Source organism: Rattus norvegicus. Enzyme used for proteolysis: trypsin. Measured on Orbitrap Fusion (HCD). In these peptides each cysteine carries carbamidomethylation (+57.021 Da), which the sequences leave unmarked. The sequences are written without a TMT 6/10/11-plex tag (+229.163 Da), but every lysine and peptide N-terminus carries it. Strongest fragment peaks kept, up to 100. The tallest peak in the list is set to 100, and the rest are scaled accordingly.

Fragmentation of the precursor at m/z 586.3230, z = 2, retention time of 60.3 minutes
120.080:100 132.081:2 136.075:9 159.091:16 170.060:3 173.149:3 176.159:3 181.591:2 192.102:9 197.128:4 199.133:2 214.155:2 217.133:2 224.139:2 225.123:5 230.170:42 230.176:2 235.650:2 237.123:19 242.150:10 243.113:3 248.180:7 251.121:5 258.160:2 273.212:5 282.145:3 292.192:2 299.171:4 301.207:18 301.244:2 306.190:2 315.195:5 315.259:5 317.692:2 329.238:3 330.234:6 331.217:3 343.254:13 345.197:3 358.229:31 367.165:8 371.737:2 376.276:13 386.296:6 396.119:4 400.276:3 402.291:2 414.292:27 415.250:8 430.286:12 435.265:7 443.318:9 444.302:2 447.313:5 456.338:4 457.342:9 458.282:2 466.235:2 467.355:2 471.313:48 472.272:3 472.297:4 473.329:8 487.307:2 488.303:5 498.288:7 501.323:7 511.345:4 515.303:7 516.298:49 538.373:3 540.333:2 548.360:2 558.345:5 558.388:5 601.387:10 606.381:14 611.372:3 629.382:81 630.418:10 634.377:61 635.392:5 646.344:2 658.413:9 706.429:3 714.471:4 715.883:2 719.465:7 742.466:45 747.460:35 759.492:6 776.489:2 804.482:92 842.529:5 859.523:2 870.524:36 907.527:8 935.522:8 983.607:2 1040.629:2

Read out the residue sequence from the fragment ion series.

A neutral mass of 1170.631 Da follows from the precursor at m/z 586.3230 with charge 2+.

Reading from the N-terminal end, the b series starts at a proton (1.007):
b1 358.229: +357.222 = Q with the terminal +229.16
b2 471.313: +113.084 = L/I
b3 634.377: +163.064 = Y
b4 747.460: +113.083 = L/I
b5 804.482: +57.022 = G
b6 935.522: +131.040 = M
The whole peptide (MH+ - H2O) lies 218.11 above the last b ion, matching possibly A + F

These steps get as far as QLYLGM[218.11 Da], leaving the gaps open. I and L are not distinguished.

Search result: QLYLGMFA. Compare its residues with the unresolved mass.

Gap 218.11 -> FA (218.106)
Calculated mass 1170.631 Da; observed 1170.631 Da.

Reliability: highly likely, 90%
Ion assignments:
Imm-F 120.08
b5 804.48
b3 634.38
b2 471.31
intact tag 230.17
b4 747.46
b1 358.23
y2 237.12
a3 606.38
a2 443.32
Imm-Y 136.08
b6 935.52
a6 907.53
a4 719.47
a1 330.23
a5 776.49